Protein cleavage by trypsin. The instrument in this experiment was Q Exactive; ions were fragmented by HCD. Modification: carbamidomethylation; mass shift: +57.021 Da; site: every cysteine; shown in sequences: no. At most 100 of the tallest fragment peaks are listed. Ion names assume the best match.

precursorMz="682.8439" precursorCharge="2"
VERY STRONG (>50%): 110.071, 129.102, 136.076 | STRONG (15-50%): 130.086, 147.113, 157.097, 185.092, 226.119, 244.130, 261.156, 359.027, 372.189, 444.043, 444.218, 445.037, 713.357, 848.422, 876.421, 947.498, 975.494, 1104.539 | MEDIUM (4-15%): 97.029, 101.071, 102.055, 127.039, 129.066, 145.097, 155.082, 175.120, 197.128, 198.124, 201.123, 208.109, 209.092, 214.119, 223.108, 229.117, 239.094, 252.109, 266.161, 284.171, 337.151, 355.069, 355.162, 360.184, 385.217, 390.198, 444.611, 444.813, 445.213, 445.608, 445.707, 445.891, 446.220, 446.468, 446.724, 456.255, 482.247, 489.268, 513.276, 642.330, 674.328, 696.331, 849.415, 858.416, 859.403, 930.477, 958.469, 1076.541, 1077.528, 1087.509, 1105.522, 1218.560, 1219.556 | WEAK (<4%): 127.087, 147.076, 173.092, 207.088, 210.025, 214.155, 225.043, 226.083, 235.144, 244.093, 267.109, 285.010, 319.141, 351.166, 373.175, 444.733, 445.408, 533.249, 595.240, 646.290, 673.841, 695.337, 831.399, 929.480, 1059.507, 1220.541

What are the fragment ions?
147.113: y1
261.156: y2
390.198: y3
489.268: y4
513.276: b4
642.330: b5
713.357: b6
876.421: b7
975.494: b8
1104.539: b9
1218.560: b10
129.102: y1-H2O
130.086: y1-NH3
244.130: y2-NH3
372.189: y3-H2O
373.175: y3-NH3
1105.522: y9-H2O
696.331: b6-NH3
858.416: b7-H2O
859.403: b7-NH3
958.469: b8-NH3
1087.509: b9-NH3
101.071: a1
214.155: a2
848.422: a7
947.498: a8
1076.541: a9
673.841: precursor-H2O++
674.328: precursor-NH3++
385.217: internal-IRD
102.055: E immonium
136.076: Y immonium

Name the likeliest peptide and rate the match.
{"QIRDEAYVENK": 0.99}

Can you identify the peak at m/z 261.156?
The peak at m/z 261.156 comes from y2, that is, the last 2 residues (NK), charge 1+.

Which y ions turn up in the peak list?
y1, y2, y3 and y4.